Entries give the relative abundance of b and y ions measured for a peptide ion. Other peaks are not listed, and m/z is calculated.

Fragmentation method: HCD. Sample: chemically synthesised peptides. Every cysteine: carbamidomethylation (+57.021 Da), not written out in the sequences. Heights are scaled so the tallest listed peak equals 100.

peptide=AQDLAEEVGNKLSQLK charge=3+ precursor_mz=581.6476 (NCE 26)
772.420 : 100 <y(14)^2>
658.364 : 28 <y(12)^2>
200.103 : 22 <b(2)>
714.906 : 17 <y(13)^2>
315.130 : 11 <b(3)>
622.846 : 11 <y(11)^2>
558.325 : 6 <y(10)^2>
887.531 : 5 <y(8)>
493.803 : 3 <y(9)^2>
147.113 : 2 <y(1)>
428.214 : 2 <b(4)>
475.287 : 2 <y(4)>
588.372 : 2 <y(5)>
836.449 : 2 <y(15)^2>
986.599 : 2 <y(9)>
260.197 : 1 <y(2)>
1115.642 : 1 <y(10)>

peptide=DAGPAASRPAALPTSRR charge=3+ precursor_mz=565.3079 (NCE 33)
308.680 : 100 <y(5)^2>
616.353 : 91 <y(5)>
175.119 : 79 <y(1)>
754.426 : 79 <y(15)^2>
187.071 : 68 <b(2)>
725.916 : 68 <y(14)^2>
677.389 : 47 <y(13)^2>
641.871 : 41 <y(12)^2>
244.093 : 26 <b(3)>
606.352 : 26 <y(11)^2>
965.480 : 26 <b(11)>
484.785 : 18 <y(9)^2>
1078.564 : 18 <b(12)>
365.222 : 15 <y(6)^2>
519.300 : 15 <y(4)>
418.252 : 12 <y(3)>
760.402 : 12 <b(16)^2>
341.146 : 9 <b(4)>
412.183 : 6 <b(5)>
968.564 : 6 <y(9)>
562.836 : 3 <y(10)^2>

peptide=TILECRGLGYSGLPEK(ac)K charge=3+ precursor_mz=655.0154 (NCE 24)
874.954 : 100 <y(15)^2>
543.314 : 19 <y(4)>
818.412 : 19 <y(14)^2>
215.139 : 16 <b(2)>
753.890 : 10 <y(13)^2>
800.451 : 7 <y(7)>
713.419 : 6 <y(6)>
272.160 : 3 <y(4)^2>
317.218 : 3 <y(2)>
1000.524 : 3 <b(9)>
1020.536 : 3 <y(9)>
328.223 : 2 <b(3)>
625.814 : 2 <b(11)^2>
710.866 : 2 <b(13)^2>
943.503 : 2 <b(8)>
1307.641 : 2 <b(12)>
582.298 : 1 <b(10)^2>
656.398 : 1 <y(5)>
931.496 : 1 <y(16)^2>
963.515 : 1 <y(8)>
1163.588 : 1 <b(10)>

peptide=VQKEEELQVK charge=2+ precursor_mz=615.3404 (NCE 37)
874.452 : 100 <y(7)>
745.409 : 71 <y(6)>
147.113 : 55 <y(1)>
372.182 : 41 <b(6)^2>
614.314 : 41 <b(5)>
616.366 : 41 <y(5)>
356.229 : 38 <b(3)>
228.134 : 37 <b(2)>
374.240 : 34 <y(3)>
856.441 : 30 <b(7)>
485.272 : 19 <b(4)>

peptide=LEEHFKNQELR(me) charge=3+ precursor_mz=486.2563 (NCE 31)
672.339 : 100 <y(10)^2>
543.296 : 93 <y(8)^2>
673.363 : 68 <y(5)>
607.817 : 66 <y(9)^2>
302.219 : 51 <y(2)>
948.526 : 49 <y(7)>
801.458 : 42 <y(6)>
559.320 : 41 <y(4)>
243.134 : 39 <b(2)>
474.767 : 34 <y(7)^2>
431.261 : 31 <y(3)>
189.135 : 22 <y(1)>
401.233 : 15 <y(6)^2>
784.399 : 11 <b(6)>
509.235 : 9 <b(4)>
449.725 : 5 <b(7)^2>
513.754 : 3 <b(8)^2>
280.164 : 2 <y(4)^2>
337.185 : 2 <y(5)^2>
372.177 : 2 <b(3)>
578.275 : 2 <b(9)^2>
898.442 : 2 <b(7)>
1085.585 : 2 <y(8)>

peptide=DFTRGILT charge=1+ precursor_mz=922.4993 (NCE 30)
807.472 : 100 <y(7)>
803.441 : 58 <b(7)>
520.251 : 30 <b(4)>
364.150 : 13 <b(3)>
559.356 : 13 <y(5)>
690.357 : 13 <b(6)>
263.103 : 8 <b(2)>

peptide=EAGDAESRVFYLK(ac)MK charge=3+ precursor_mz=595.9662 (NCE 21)
671.863 : 100 <y(10)^2>
707.382 : 99 <y(11)^2>
793.406 : 93 <y(13)^2>
607.342 : 87 <y(9)^2>
724.406 : 62 <y(5)>
561.343 : 28 <y(4)>
871.475 : 27 <y(6)>
448.259 : 22 <y(3)>
764.895 : 18 <y(12)^2>
563.826 : 14 <y(8)^2>
201.087 : 12 <b(2)>
362.707 : 11 <y(5)^2>
436.241 : 11 <y(6)^2>
278.153 : 7 <y(2)>
828.924 : 7 <y(14)^2>
147.113 : 3 <y(1)>
281.175 : 2 <y(4)^2>